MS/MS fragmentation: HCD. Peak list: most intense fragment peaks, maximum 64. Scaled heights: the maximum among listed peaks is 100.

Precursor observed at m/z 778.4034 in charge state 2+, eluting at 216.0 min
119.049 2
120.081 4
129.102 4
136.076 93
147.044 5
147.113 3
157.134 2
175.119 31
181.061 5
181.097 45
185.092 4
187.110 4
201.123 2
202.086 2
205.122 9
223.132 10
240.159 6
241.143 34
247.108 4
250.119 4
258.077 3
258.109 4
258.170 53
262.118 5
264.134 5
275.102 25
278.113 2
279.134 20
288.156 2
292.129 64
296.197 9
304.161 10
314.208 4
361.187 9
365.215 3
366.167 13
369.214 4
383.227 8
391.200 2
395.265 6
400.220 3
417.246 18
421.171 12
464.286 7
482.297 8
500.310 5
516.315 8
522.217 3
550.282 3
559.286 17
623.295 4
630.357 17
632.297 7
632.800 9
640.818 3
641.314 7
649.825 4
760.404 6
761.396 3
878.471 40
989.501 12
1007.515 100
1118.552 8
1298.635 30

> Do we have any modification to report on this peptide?
No, nothing to report.

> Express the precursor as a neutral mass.
1554.792 Da, found by subtracting 1.00728 from the m/z and multiplying the difference by 2.

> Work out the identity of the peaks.
y(1) +R	175.119
y(2) +E	304.161
y(3) +I	417.246
y(4) +V	516.315
y(5) +N	630.357
y(7) +TF	878.471
y(8) +E	1007.515
y(10) +YQ	1298.635
y(10) 2+	649.825
y(3)-NH3	400.220
y(6)-NH3	760.404
y(8)-H2O	989.501
y(9)-NH3	1118.552
y(9)-H2O 2+	559.286
y(10)-H2O 2+	640.818
y(10)-NH3 2+	641.314
internal QE	258.109
internal FN	262.118
internal YQ-CO	264.134
internal YQ	292.129
internal FNV	361.187
internal YQE	421.171
internal YQET	522.217
imm(F)	120.081
imm(Y)	136.076

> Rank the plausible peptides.
TRYQETFNVIER - 0.90

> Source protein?
Delta(3,5)-Delta(2,4)-dienoyl-CoA isomerase, mitochondrial (ECH1, Q13011), residues 147 to 158.

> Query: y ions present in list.
y1, y2, y3, y4, y5, y7, y8 and y10.

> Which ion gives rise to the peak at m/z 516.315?
Assignment for m/z 516.315: y(4), i.e. the last 4 residues (VIER), charge 1+.

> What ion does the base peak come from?
m/z 1007.515 is labelled y(8), which refers to the last 8 residues (ETFNVIER), charge 1+.